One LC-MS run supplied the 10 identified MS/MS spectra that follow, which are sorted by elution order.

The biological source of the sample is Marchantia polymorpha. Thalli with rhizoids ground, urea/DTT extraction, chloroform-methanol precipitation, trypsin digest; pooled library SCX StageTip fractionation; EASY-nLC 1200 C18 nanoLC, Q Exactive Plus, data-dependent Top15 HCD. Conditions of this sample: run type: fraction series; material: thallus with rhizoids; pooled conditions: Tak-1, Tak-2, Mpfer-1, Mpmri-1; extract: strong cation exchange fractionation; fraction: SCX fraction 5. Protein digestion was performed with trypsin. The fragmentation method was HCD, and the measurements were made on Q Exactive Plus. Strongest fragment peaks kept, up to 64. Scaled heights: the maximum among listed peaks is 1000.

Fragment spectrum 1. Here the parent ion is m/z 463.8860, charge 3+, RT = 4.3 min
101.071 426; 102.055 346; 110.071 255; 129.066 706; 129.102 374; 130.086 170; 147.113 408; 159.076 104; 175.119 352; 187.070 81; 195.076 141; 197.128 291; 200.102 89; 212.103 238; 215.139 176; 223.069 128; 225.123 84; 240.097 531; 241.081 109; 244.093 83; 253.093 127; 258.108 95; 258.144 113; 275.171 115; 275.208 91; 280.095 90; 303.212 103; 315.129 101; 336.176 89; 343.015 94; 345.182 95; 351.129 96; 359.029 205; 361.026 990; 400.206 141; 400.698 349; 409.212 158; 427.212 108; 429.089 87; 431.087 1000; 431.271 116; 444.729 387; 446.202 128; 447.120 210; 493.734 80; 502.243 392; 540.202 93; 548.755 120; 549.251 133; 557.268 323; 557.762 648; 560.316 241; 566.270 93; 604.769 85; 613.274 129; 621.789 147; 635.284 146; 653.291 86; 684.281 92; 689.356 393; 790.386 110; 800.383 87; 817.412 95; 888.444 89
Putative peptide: EQQDAQEEQKR at M+1
Assignment confidence: confident
Lower-ranked matches: none in contention
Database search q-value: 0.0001
Ion assignments:
101.071 426 "imm Q"; 102.055 346 "a1"; 110.071 255 "n/a"; 129.066 706 "n/a"; 129.102 374 "n/a"; 130.086 170 "n/a"; 147.113 408 "n/a"; 159.076 104 "n/a"; 175.119 352 "y1"; 187.070 81 "n/a"; 195.076 141 "n/a"; 197.128 291 "n/a"; 200.102 89 "n/a"; 212.103 238 "n/a"; 215.139 176 "n/a"; 223.069 128 "n/a"; 225.123 84 "n/a"; 240.097 531 "b2-H2O"; 241.081 109 "b2-NH3"; 244.093 83 "n/a"; 253.093 127 "n/a"; 258.108 95 "b2"; 258.144 113 "n/a"; 275.171 115 "n/a"; 275.208 91 "n/a"; 280.095 90 "n/a"; 303.212 103 "y2"; 315.129 101 "QDA internal"; 336.176 89 "y5-H2O^2+"; 343.015 94 "n/a"; 345.182 95 "y5^2+"; 351.129 96 "n/a"; 359.029 205 "n/a"; 361.026 990 "n/a"; 400.206 141 "y6-H2O^2+"; 400.698 349 "y6-NH3^2+"; 409.212 158 "y6^2+"; 427.212 108 "n/a"; 429.089 87 "n/a"; 431.087 1000 "n/a"; 431.271 116 "y3"; 444.729 387 "y7^2+"; 446.202 128 "n/a"; 447.120 210 "n/a"; 493.734 80 "y8-NH3^2+"; 502.243 392 "y8^2+"; 540.202 93 "n/a"; 548.755 120 "n/a"; 549.251 133 "n/a"; 557.268 323 "y9-H2O^2+"; 557.762 648 "y9-NH3^2+"; 560.316 241 "y4"; 566.270 93 "y9^2+"; 604.769 85 "n/a"; 613.274 129 "n/a"; 621.789 147 "y10-NH3^2+"; 635.284 146 "n/a"; 653.291 86 "n/a"; 684.281 92 "n/a"; 689.356 393 "y5"; 790.386 110 "n/a"; 800.383 87 "y6-NH3"; 817.412 95 "y6"; 888.444 89 "y7"

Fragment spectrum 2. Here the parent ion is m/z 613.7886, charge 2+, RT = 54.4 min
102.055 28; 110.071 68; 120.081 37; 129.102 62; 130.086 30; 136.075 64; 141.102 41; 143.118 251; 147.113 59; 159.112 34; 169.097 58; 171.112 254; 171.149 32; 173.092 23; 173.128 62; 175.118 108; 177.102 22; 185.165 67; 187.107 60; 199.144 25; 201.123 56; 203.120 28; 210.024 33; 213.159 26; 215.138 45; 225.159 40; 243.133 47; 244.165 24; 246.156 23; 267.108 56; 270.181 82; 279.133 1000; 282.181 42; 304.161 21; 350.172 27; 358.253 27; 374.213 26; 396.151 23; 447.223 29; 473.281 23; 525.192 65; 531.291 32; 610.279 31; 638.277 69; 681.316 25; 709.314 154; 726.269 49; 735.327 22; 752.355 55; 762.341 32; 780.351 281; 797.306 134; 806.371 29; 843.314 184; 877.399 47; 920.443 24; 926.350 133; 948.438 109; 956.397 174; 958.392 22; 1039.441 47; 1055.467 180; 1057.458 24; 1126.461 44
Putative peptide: HEEELAAPAPY
Assignment confidence: confident
Lower-ranked matches: none in contention
Error: +0.9 ppm; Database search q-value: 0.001
Ion assignments:
102.055 28 "imm E"; 110.071 68 "imm H"; 120.081 37 "n/a"; 129.102 62 "n/a"; 130.086 30 "n/a"; 136.075 64 "imm Y"; 141.102 41 "AP-CO internal"; 143.118 251 "n/a"; 147.113 59 "n/a"; 159.112 34 "n/a"; 169.097 58 "AP internal"; 171.112 254 "n/a"; 171.149 32 "n/a"; 173.092 23 "n/a"; 173.128 62 "n/a"; 175.118 108 "n/a"; 177.102 22 "n/a"; 185.165 67 "n/a"; 187.107 60 "n/a"; 199.144 25 "n/a"; 201.123 56 "n/a"; 203.120 28 "n/a"; 210.024 33 "n/a"; 213.159 26 "n/a"; 215.138 45 "EL-CO internal"; 225.159 40 "n/a"; 243.133 47 "EL internal"; 244.165 24 "n/a"; 246.156 23 "n/a"; 267.108 56 "b2"; 270.181 82 "n/a"; 279.133 1000 "y2"; 282.181 42 "n/a"; 304.161 21 "n/a"; 350.172 27 "y3"; 358.253 27 "n/a"; 374.213 26 "n/a"; 396.151 23 "b3"; 447.223 29 "y4"; 473.281 23 "n/a"; 525.192 65 "b4"; 531.291 32 "n/a"; 610.279 31 "a5"; 638.277 69 "b5"; 681.316 25 "a6"; 709.314 154 "b6"; 726.269 49 "n/a"; 735.327 22 "n/a"; 752.355 55 "a7"; 762.341 32 "b7-H2O"; 780.351 281 "b7"; 797.306 134 "n/a"; 806.371 29 "n/a"; 843.314 184 "n/a"; 877.399 47 "b8"; 920.443 24 "a9"; 926.350 133 "n/a"; 948.438 109 "b9"; 956.397 174 "n/a"; 958.392 22 "n/a"; 1039.441 47 "n/a"; 1055.467 180 "n/a"; 1057.458 24 "n/a"; 1126.461 44 "n/a"

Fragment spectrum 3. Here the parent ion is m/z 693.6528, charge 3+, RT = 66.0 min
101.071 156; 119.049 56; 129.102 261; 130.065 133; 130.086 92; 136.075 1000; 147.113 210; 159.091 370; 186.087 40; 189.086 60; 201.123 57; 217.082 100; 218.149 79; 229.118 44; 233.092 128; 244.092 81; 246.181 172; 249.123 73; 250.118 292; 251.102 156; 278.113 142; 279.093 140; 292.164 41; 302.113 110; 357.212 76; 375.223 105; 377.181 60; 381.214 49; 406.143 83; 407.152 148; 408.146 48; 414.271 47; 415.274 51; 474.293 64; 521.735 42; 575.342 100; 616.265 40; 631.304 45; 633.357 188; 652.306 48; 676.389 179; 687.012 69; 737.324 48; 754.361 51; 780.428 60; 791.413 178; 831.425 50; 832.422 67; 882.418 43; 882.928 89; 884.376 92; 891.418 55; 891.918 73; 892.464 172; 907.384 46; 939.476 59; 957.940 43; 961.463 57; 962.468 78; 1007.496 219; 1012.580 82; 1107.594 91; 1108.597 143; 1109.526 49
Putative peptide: YDQYKDAWDTDTTVEVK at M+2
Assignment confidence: confident
Lower-ranked matches: none in contention
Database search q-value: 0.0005
Ion assignments:
101.071 156 "imm Q"; 119.049 56 "n/a"; 129.102 261 "y1-H2O"; 130.065 133 "n/a"; 130.086 92 "y1-NH3"; 136.075 1000 "imm Y"; 147.113 210 "y1"; 159.091 370 "imm W"; 186.087 40 "n/a"; 189.086 60 "DT-CO internal"; 201.123 57 "TV internal"; 217.082 100 "DT internal"; 218.149 79 "n/a"; 229.118 44 "VE internal"; 233.092 128 "n/a"; 244.092 81 "DQ internal"; 246.181 172 "y2"; 249.123 73 "n/a"; 250.118 292 "n/a"; 251.102 156 "a2"; 278.113 142 "n/a"; 279.093 140 "b2"; 292.164 41 "YK internal"; 302.113 110 "WD internal"; 357.212 76 "y3-H2O"; 375.223 105 "y3"; 377.181 60 "n/a"; 381.214 49 "n/a"; 406.143 83 "n/a"; 407.152 148 "b3"; 408.146 48 "n/a"; 414.271 47 "n/a"; 415.274 51 "n/a"; 474.293 64 "y4"; 521.735 42 "n/a"; 575.342 100 "y5"; 616.265 40 "n/a"; 631.304 45 "n/a"; 633.357 188 "n/a"; 652.306 48 "n/a"; 676.389 179 "y6"; 687.012 69 "n/a"; 737.324 48 "n/a"; 754.361 51 "y13^2+"; 780.428 60 "n/a"; 791.413 178 "y7"; 831.425 50 "n/a"; 832.422 67 "n/a"; 882.418 43 "n/a"; 882.928 89 "n/a"; 884.376 92 "b7"; 891.418 55 "y15-NH3^2+"; 891.918 73 "y15-NH3^2+ iso1"; 892.464 172 "y8"; 907.384 46 "b15-H2O^2+"; 939.476 59 "n/a"; 957.940 43 "n/a"; 961.463 57 "n/a"; 962.468 78 "n/a"; 1007.496 219 "y9"; 1012.580 82 "n/a"; 1107.594 91 "n/a"; 1108.597 143 "n/a"; 1109.526 49 "n/a"

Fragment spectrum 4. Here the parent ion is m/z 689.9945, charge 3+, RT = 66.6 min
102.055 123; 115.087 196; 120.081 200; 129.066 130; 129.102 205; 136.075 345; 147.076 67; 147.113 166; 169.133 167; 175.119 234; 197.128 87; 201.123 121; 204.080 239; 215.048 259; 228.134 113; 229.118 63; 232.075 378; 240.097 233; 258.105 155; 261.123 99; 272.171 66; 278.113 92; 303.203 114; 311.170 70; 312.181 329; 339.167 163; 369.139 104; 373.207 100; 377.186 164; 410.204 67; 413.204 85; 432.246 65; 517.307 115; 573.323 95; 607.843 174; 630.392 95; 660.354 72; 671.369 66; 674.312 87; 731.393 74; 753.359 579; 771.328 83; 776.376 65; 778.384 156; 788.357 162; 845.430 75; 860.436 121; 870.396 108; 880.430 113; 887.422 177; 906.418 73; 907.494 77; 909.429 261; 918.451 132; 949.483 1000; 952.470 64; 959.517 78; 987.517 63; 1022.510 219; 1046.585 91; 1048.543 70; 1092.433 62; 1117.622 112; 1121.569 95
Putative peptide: AC(cam)PVDTFNNVPVPQTDHR at M+1
Assignment confidence: probable
Lower-ranked matches: none in contention
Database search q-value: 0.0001
Ion assignments:
102.055 123 "n/a"; 115.087 196 "n/a"; 120.081 200 "imm F"; 129.066 130 "n/a"; 129.102 205 "n/a"; 136.075 345 "n/a"; 147.076 67 "n/a"; 147.113 166 "n/a"; 169.133 167 "n/a"; 175.119 234 "y1"; 197.128 87 "n/a"; 201.123 121 "n/a"; 204.080 239 "a2"; 215.048 259 "n/a"; 228.134 113 "n/a"; 229.118 63 "n/a"; 232.075 378 "b2"; 240.097 233 "n/a"; 258.105 155 "n/a"; 261.123 99 "n/a"; 272.171 66 "n/a"; 278.113 92 "n/a"; 303.203 114 "n/a"; 311.170 70 "NVP internal"; 312.181 329 "y2"; 339.167 163 "n/a"; 369.139 104 "n/a"; 373.207 100 "n/a"; 377.186 164 "y6^2+"; 410.204 67 "n/a"; 413.204 85 "PVDT internal"; 432.246 65 "n/a"; 517.307 115 "n/a"; 573.323 95 "n/a"; 607.843 174 "n/a"; 630.392 95 "n/a"; 660.354 72 "n/a"; 671.369 66 "n/a"; 674.312 87 "PVDTFN internal"; 731.393 74 "n/a"; 753.359 579 "y6"; 771.328 83 "n/a"; 776.376 65 "n/a"; 778.384 156 "n/a"; 788.357 162 "n/a"; 845.430 75 "n/a"; 860.436 121 "n/a"; 870.396 108 "n/a"; 880.430 113 "n/a"; 887.422 177 "n/a"; 906.418 73 "n/a"; 907.494 77 "n/a"; 909.429 261 "n/a"; 918.451 132 "y16^2+"; 949.483 1000 "y8"; 952.470 64 "n/a"; 959.517 78 "n/a"; 987.517 63 "n/a"; 1022.510 219 "n/a"; 1046.585 91 "n/a"; 1048.543 70 "y9"; 1092.433 62 "n/a"; 1117.622 112 "n/a"; 1121.569 95 "n/a"

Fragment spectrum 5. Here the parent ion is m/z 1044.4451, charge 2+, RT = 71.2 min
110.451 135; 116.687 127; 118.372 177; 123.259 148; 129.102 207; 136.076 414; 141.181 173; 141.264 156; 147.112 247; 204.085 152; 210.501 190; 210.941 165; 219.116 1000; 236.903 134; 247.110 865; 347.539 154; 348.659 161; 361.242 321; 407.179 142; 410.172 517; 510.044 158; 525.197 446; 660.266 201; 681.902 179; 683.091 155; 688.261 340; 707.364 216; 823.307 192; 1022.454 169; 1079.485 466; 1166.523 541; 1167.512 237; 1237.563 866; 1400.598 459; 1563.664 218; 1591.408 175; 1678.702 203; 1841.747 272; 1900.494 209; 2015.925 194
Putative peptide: M(ox)VYDYYASGAEDQW(diox)TLK
Assignment confidence: probable
Lower-ranked matches: none in contention
Error: -3.5 ppm; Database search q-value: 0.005
Ion assignments:
110.451 135 "n/a"; 116.687 127 "n/a"; 118.372 177 "n/a"; 123.259 148 "n/a"; 129.102 207 "y1-H2O"; 136.076 414 "imm Y"; 141.181 173 "n/a"; 141.264 156 "n/a"; 147.112 247 "y1"; 204.085 152 "n/a"; 210.501 190 "n/a"; 210.941 165 "n/a"; 219.116 1000 "a2"; 236.903 134 "n/a"; 247.110 865 "b2"; 347.539 154 "n/a"; 348.659 161 "n/a"; 361.242 321 "y3"; 407.179 142 "n/a"; 410.172 517 "b3"; 510.044 158 "n/a"; 525.197 446 "b4"; 660.266 201 "a5"; 681.902 179 "n/a"; 683.091 155 "n/a"; 688.261 340 "b5"; 707.364 216 "y5"; 823.307 192 "n/a"; 1022.454 169 "y8"; 1079.485 466 "y9"; 1166.523 541 "y10"; 1167.512 237 "n/a"; 1237.563 866 "y11"; 1400.598 459 "n/a"; 1563.664 218 "y13"; 1591.408 175 "n/a"; 1678.702 203 "y14"; 1841.747 272 "y15"; 1900.494 209 "n/a"; 2015.925 194 "n/a"

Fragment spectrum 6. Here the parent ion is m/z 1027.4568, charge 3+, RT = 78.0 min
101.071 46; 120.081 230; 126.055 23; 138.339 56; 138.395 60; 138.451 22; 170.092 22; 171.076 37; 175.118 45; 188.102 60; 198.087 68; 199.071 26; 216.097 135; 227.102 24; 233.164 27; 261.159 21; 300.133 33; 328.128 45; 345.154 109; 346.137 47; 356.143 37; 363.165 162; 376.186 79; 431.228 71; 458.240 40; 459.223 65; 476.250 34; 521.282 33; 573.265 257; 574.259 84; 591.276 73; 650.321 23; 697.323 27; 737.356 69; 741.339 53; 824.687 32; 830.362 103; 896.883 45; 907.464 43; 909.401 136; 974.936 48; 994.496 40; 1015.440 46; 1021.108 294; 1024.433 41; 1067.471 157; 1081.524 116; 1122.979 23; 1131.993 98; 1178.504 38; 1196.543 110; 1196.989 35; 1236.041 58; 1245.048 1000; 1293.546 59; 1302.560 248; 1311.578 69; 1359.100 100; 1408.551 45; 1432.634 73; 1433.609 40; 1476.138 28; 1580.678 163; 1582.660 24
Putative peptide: QSFLDPEEGQRPDGPDDDSSGLSEQFAR at M+1
Assignment confidence: confident
Lower-ranked matches: none in contention
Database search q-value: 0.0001
Ion assignments:
101.071 46 "a1"; 120.081 230 "imm F"; 126.055 23 "n/a"; 138.339 56 "n/a"; 138.395 60 "n/a"; 138.451 22 "n/a"; 170.092 22 "n/a"; 171.076 37 "n/a"; 175.118 45 "y1"; 188.102 60 "a2"; 198.087 68 "b2-H2O"; 199.071 26 "b2-NH3"; 216.097 135 "b2"; 227.102 24 "PE internal"; 233.164 27 "FL-CO internal"; 261.159 21 "FL internal"; 300.133 33 "n/a"; 328.128 45 "n/a"; 345.154 109 "b3-H2O"; 346.137 47 "b3-NH3"; 356.143 37 "PEE internal"; 363.165 162 "b3"; 376.186 79 "FLD internal"; 431.228 71 "n/a"; 458.240 40 "b4-H2O"; 459.223 65 "b4-NH3"; 476.250 34 "b4"; 521.282 33 "y4"; 573.265 257 "b5-H2O"; 574.259 84 "n/a"; 591.276 73 "b5"; 650.321 23 "y5"; 697.323 27 "PEEGQR internal"; 737.356 69 "y6"; 741.339 53 "b13-H2O^2+"; 824.687 32 "n/a"; 830.362 103 "n/a"; 896.883 45 "y17^2+"; 907.464 43 "y8"; 909.401 136 "n/a"; 974.936 48 "y18^2+"; 994.496 40 "y9"; 1015.440 46 "n/a"; 1021.108 294 "parent-H2O^3+"; 1024.433 41 "n/a"; 1067.471 157 "y20^2+"; 1081.524 116 "y10"; 1122.979 23 "y21-H2O^2+"; 1131.993 98 "y21^2+"; 1178.504 38 "n/a"; 1196.543 110 "y11"; 1196.989 35 "n/a"; 1236.041 58 "y23-H2O^2+"; 1245.048 1000 "y23^2+"; 1293.546 59 "n/a"; 1302.560 248 "y24^2+"; 1311.578 69 "y12"; 1359.100 100 "y25^2+"; 1408.551 45 "n/a"; 1432.634 73 "y26^2+"; 1433.609 40 "n/a"; 1476.138 28 "y27^2+"; 1580.678 163 "y15"; 1582.660 24 "n/a"

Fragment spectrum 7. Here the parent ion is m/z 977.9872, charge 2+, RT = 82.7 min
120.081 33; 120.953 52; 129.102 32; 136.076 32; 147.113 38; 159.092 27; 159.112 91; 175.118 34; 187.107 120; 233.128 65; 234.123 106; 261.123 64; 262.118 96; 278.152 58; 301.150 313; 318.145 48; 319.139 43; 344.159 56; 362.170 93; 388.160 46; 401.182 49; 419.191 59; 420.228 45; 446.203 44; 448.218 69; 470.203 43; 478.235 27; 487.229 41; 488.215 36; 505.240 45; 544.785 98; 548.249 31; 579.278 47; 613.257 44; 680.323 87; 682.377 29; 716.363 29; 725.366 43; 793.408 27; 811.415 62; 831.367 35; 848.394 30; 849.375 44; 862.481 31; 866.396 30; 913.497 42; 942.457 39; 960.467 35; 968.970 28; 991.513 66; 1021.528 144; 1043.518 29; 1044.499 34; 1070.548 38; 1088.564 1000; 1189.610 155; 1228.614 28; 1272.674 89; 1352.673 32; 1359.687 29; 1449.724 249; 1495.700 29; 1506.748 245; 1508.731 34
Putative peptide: SVNFGPYTPPTITTAEMK at M+1
Assignment confidence: confident
Lower-ranked matches: none in contention
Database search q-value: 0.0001
Ion assignments:
120.081 33 "imm F"; 120.953 52 "n/a"; 129.102 32 "y1-H2O"; 136.076 32 "imm Y"; 147.113 38 "y1"; 159.092 27 "n/a"; 159.112 91 "a2"; 175.118 34 "n/a"; 187.107 120 "b2"; 233.128 65 "n/a"; 234.123 106 "NF-CO internal"; 261.123 64 "y2-NH3"; 262.118 96 "NF internal"; 278.152 58 "y2"; 301.150 313 "b3"; 318.145 48 "GPY internal"; 319.139 43 "NFG internal"; 344.159 56 "PYT-H2O internal"; 362.170 93 "PYT internal"; 388.160 46 "n/a"; 401.182 49 "n/a"; 419.191 59 "GPYT internal"; 420.228 45 "n/a"; 446.203 44 "n/a"; 448.218 69 "b4"; 470.203 43 "n/a"; 478.235 27 "y4"; 487.229 41 "b5-H2O"; 488.215 36 "b5-NH3"; 505.240 45 "b5"; 544.785 98 "y10^2+"; 548.249 31 "n/a"; 579.278 47 "y5"; 613.257 44 "n/a"; 680.323 87 "y6"; 682.377 29 "n/a"; 716.363 29 "y13-H2O^2+"; 725.366 43 "y13^2+"; 793.408 27 "y7"; 811.415 62 "n/a"; 831.367 35 "n/a"; 848.394 30 "b8-H2O"; 849.375 44 "b8-NH3"; 862.481 31 "n/a"; 866.396 30 "b8"; 913.497 42 "n/a"; 942.457 39 "n/a"; 960.467 35 "n/a"; 968.970 28 "parent-NH3^2+"; 991.513 66 "y9"; 1021.528 144 "n/a"; 1043.518 29 "n/a"; 1044.499 34 "n/a"; 1070.548 38 "y10-H2O"; 1088.564 1000 "y10"; 1189.610 155 "y11"; 1228.614 28 "n/a"; 1272.674 89 "n/a"; 1352.673 32 "y12"; 1359.687 29 "n/a"; 1449.724 249 "y13"; 1495.700 29 "n/a"; 1506.748 245 "y14"; 1508.731 34 "n/a"

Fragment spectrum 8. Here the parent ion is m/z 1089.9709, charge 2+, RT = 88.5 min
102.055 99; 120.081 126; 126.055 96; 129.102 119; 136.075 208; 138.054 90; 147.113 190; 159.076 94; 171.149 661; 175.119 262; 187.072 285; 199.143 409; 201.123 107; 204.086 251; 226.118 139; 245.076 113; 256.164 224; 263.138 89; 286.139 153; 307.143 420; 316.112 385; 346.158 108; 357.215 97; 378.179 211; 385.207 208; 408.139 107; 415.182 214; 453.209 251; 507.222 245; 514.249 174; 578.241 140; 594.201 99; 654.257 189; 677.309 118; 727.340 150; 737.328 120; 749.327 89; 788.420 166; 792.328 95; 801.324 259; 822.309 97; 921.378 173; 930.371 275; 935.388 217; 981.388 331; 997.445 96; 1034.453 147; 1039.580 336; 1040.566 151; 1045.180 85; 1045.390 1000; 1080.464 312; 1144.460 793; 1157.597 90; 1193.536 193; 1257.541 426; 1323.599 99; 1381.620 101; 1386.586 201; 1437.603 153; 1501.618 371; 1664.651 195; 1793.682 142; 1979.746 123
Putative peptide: VVGEEYDELVDEFM(ox)EAC(cam)K at M+1
Assignment confidence: confident
Lower-ranked matches: none in contention
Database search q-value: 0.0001
Ion assignments:
102.055 99 "imm E"; 120.081 126 "imm F"; 126.055 96 "n/a"; 129.102 119 "y1-H2O"; 136.075 208 "imm Y"; 138.054 90 "n/a"; 147.113 190 "y1"; 159.076 94 "GE-CO internal"; 171.149 661 "a2"; 175.119 262 "n/a"; 187.072 285 "GE internal"; 199.143 409 "b2"; 201.123 107 "n/a"; 204.086 251 "n/a"; 226.118 139 "n/a"; 245.076 113 "DE internal"; 256.164 224 "b3"; 263.138 89 "n/a"; 286.139 153 "VGE internal"; 307.143 420 "y2"; 316.112 385 "GEE internal"; 346.158 108 "n/a"; 357.215 97 "a4"; 378.179 211 "y3"; 385.207 208 "b4"; 408.139 107 "EYD internal"; 415.182 214 "VGEE internal"; 453.209 251 "n/a"; 507.222 245 "y4"; 514.249 174 "b5"; 578.241 140 "n/a"; 594.201 99 "n/a"; 654.257 189 "y5"; 677.309 118 "b6"; 727.340 150 "n/a"; 737.328 120 "y6-CH4SO"; 749.327 89 "n/a"; 788.420 166 "n/a"; 792.328 95 "b7"; 801.324 259 "y6"; 822.309 97 "n/a"; 921.378 173 "b8"; 930.371 275 "y7"; 935.388 217 "n/a"; 981.388 331 "y16-H2O^2+"; 997.445 96 "n/a"; 1034.453 147 "b9"; 1039.580 336 "n/a"; 1040.566 151 "n/a"; 1045.180 85 "n/a"; 1045.390 1000 "y8"; 1080.464 312 "parent-H2O^2+"; 1144.460 793 "y9"; 1157.597 90 "n/a"; 1193.536 193 "n/a"; 1257.541 426 "y10"; 1323.599 99 "n/a"; 1381.620 101 "n/a"; 1386.586 201 "y11"; 1437.603 153 "n/a"; 1501.618 371 "y12"; 1664.651 195 "n/a"; 1793.682 142 "n/a"; 1979.746 123 "n/a"

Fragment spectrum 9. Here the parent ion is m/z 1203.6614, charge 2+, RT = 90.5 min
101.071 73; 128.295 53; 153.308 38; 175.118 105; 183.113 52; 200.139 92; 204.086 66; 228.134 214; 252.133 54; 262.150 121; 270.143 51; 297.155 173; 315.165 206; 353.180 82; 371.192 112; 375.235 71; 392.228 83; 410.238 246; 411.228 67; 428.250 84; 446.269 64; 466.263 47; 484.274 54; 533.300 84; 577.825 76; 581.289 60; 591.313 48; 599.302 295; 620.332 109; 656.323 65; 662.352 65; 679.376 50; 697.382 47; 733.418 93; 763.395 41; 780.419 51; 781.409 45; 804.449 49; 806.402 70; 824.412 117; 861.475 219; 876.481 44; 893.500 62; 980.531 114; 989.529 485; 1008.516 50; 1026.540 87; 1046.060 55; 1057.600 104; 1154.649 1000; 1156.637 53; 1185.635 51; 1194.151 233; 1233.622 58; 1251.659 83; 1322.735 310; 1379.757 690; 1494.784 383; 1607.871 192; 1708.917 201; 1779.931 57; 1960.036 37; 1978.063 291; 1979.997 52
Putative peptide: QVSLPTATLDGPAPPVGALSSALSR at M+1
Assignment confidence: confident
Lower-ranked matches: none in contention
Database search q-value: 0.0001
Ion assignments:
101.071 73 "a1"; 128.295 53 "n/a"; 153.308 38 "n/a"; 175.118 105 "y1"; 183.113 52 "n/a"; 200.139 92 "a2"; 204.086 66 "n/a"; 228.134 214 "b2"; 252.133 54 "PTA-H2O internal"; 262.150 121 "y2"; 270.143 51 "PTA internal"; 297.155 173 "b3-H2O"; 315.165 206 "b3"; 353.180 82 "n/a"; 371.192 112 "PTAT internal"; 375.235 71 "y3"; 392.228 83 "n/a"; 410.238 246 "b4-H2O"; 411.228 67 "b4-NH3"; 428.250 84 "b4"; 446.269 64 "y4"; 466.263 47 "n/a"; 484.274 54 "PTATL internal"; 533.300 84 "y5"; 577.825 76 "y12^2+"; 581.289 60 "n/a"; 591.313 48 "n/a"; 599.302 295 "PTATLD internal"; 620.332 109 "y6"; 656.323 65 "n/a"; 662.352 65 "n/a"; 679.376 50 "b7-H2O"; 697.382 47 "b7"; 733.418 93 "y7"; 763.395 41 "n/a"; 780.419 51 "b8-H2O"; 781.409 45 "b8-NH3"; 804.449 49 "y8"; 806.402 70 "n/a"; 824.412 117 "n/a"; 861.475 219 "y9"; 876.481 44 "n/a"; 893.500 62 "b9-H2O"; 980.531 114 "y21-H2O^2+"; 989.529 485 "y21^2+"; 1008.516 50 "n/a"; 1026.540 87 "b10"; 1046.060 55 "y22^2+"; 1057.600 104 "y11"; 1154.649 1000 "y12"; 1156.637 53 "n/a"; 1185.635 51 "n/a"; 1194.151 233 "parent-H2O^2+"; 1233.622 58 "n/a"; 1251.659 83 "b13"; 1322.735 310 "y14"; 1379.757 690 "y15"; 1494.784 383 "y16"; 1607.871 192 "y17"; 1708.917 201 "y18"; 1779.931 57 "y19"; 1960.036 37 "b21"; 1978.063 291 "y21"; 1979.997 52 "n/a"

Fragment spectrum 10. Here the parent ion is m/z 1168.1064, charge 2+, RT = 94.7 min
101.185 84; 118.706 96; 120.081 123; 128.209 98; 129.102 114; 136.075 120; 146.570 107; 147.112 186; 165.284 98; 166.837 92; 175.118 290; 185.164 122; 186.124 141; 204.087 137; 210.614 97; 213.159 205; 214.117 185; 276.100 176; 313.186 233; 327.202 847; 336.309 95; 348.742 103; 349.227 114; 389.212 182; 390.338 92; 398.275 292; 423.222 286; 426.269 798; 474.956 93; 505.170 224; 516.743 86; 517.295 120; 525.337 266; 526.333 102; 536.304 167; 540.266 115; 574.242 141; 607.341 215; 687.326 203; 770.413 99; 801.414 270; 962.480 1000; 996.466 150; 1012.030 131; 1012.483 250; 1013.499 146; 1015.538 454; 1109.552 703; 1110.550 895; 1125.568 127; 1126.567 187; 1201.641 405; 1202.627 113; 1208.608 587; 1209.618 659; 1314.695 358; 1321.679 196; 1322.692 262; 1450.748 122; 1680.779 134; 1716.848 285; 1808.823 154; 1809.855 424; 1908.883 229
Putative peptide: VLNVVEDDQIVFPEEAIFEK at M+2
Assignment confidence: probable
Lower-ranked matches: VLNVVEDDQ(deam)IVFPEEAIFEK at M+1 (unlikely)
Deamidation and a 13C precursor both add about 1 Da.
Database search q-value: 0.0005
Ion assignments (best match):
101.185 84 "n/a"; 118.706 96 "n/a"; 120.081 123 "imm F"; 128.209 98 "n/a"; 129.102 114 "y1-H2O"; 136.075 120 "n/a"; 146.570 107 "n/a"; 147.112 186 "y1"; 165.284 98 "n/a"; 166.837 92 "n/a"; 175.118 290 "n/a"; 185.164 122 "a2"; 186.124 141 "n/a"; 204.087 137 "n/a"; 210.614 97 "n/a"; 213.159 205 "b2"; 214.117 185 "n/a"; 276.100 176 "n/a"; 313.186 233 "NVV internal"; 327.202 847 "b3"; 336.309 95 "n/a"; 348.742 103 "n/a"; 349.227 114 "n/a"; 389.212 182 "n/a"; 390.338 92 "n/a"; 398.275 292 "a4"; 423.222 286 "y3"; 426.269 798 "b4"; 474.956 93 "n/a"; 505.170 224 "n/a"; 516.743 86 "n/a"; 517.295 120 "n/a"; 525.337 266 "b5"; 526.333 102 "n/a"; 536.304 167 "y4"; 540.266 115 "PEEAI internal"; 574.242 141 "n/a"; 607.341 215 "y5"; 687.326 203 "n/a"; 770.413 99 "n/a"; 801.414 270 "n/a"; 962.480 1000 "y8"; 996.466 150 "n/a"; 1012.030 131 "n/a"; 1012.483 250 "b9"; 1013.499 146 "n/a"; 1015.538 454 "n/a"; 1109.552 703 "y9"; 1110.550 895 "y9 iso1"; 1125.568 127 "b10"; 1126.567 187 "b10 iso1"; 1201.641 405 "n/a"; 1202.627 113 "n/a"; 1208.608 587 "y10"; 1209.618 659 "y10 iso1"; 1314.695 358 "n/a"; 1321.679 196 "y11"; 1322.692 262 "y11 iso1"; 1450.748 122 "b13-H2O"; 1680.779 134 "n/a"; 1716.848 285 "n/a"; 1808.823 154 "n/a"; 1809.855 424 "n/a"; 1908.883 229 "n/a"